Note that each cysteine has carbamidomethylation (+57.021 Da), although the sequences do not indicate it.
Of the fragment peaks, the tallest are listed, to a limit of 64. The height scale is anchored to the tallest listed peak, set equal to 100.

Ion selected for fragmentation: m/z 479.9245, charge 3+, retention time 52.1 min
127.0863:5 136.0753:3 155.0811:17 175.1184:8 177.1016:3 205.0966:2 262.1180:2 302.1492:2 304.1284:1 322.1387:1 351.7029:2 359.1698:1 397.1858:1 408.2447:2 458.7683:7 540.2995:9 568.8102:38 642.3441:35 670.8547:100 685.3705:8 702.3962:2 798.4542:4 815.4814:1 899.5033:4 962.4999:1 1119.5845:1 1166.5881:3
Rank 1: PGFGYTLGNSLRR (0.99)
Modified residues: none | Precursor error: -0.5 ppm | Cleavages seen: 8 of 12 | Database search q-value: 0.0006 | Protein: DNA-directed RNA polymerase subunit alpha (rpoA, A0QSL8) | Observed mass: 1436.752 Da | Residues the ladder does not order: G8-R12
Fragment annotation:
127.0863,a2
136.0753,Y immonium
155.0811,b2
175.1184,y1
177.1016,int. GF-CO
205.0966,int. GF
262.1180,int. GFG
302.1492,b3
304.1284,int. GYT-H2O
322.1387,int. GYT
351.7029,y6^2
359.1698,b4
408.2447,y7^2
458.7683,y8^2
540.2995,y9^2
568.8102,y10^2
642.3441,y11^2
670.8547,y12^2
685.3705,y6-NH3
702.3962,y6
798.4542,y7-NH3
815.4814,y7
899.5033,y8-NH3
1119.5845,y10-NH3

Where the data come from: organism=Mycolicibacterium smegmatis. Experimental condition: material: cells; genotype: CarD-FLAG; treatment: anhydrotetracycline induction; dose: 1 ng/mL anhydrotetracycline; time: exponential phase (6 h); medium: Middlebrook 7H9 with 0.2% glycerol and 0.05% Tween 80; extract: anti-FLAG immunoprecipitation eluate. The proteins were cleaved with trypsin. Note that the data were acquired on Orbitrap Fusion Lumos with HCD fragmentation.